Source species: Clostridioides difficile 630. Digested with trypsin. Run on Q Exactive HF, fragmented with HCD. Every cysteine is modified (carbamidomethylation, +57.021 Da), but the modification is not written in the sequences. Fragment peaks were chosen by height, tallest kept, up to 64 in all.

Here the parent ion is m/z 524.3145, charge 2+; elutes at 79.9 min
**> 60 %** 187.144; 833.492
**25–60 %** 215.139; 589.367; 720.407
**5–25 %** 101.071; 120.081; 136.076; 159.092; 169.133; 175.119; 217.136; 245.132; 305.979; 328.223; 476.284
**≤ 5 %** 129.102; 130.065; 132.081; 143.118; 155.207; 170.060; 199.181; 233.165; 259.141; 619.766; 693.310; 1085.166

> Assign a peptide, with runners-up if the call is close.
TLLMLSITR
Confidence: 99%

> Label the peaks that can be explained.
187.14: a2; 833.49: y7; 720.41: y6; 215.14: b2; 589.37: y5; 476.28: y4; 175.12: y1; 328.22: b3; 217.14: internal LM-CO; 245.13: internal LM; 259.14: y2-NH3

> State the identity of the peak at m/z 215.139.
The ion b2 accounts for m/z 215.139: the first 2 residues (TL), charge 1+.

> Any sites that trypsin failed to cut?
Zero missed sites.